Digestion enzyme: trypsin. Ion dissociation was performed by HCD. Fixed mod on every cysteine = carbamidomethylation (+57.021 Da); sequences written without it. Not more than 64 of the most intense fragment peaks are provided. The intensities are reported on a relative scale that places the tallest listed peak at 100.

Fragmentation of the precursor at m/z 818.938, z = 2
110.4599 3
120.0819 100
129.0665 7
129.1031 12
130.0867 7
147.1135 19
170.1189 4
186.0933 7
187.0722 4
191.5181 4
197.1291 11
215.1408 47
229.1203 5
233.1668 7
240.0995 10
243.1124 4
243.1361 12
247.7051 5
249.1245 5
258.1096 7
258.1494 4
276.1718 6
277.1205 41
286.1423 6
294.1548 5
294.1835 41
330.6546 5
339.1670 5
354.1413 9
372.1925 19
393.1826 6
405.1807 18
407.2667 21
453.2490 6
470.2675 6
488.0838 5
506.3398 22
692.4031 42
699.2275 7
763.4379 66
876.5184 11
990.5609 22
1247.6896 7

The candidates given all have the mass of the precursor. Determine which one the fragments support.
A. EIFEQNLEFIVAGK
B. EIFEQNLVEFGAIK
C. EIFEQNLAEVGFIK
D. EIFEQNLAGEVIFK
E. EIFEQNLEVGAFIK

Which one? D, EIFEQNLAGEVIFK. Match counts for b and y ions: 5 for A, 5 for B, 7 for C, 9 for D and 6 for E.

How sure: 99%
Peak identities: imm(F) at 120.08, y7 at 763.44, a2 at 215.14, y6 at 692.40, y2 at 294.18, FE internal at 277.12, y9 at 990.56, y4 at 506.34, y3 at 407.27, y1 at 147.11, b3-H2O at 372.19, FEQ internal at 405.18, b2 at 243.14, y1-H2O at 129.10, y8 at 876.52, EQ-H2O internal at 240.10, AG internal at 129.07, EQ internal at 258.11, y1-NH3 at 130.09, y2-H2O at 276.17, GEV internal at 286.14, FE-CO internal at 249.12, EV internal at 229.12, GE internal at 187.07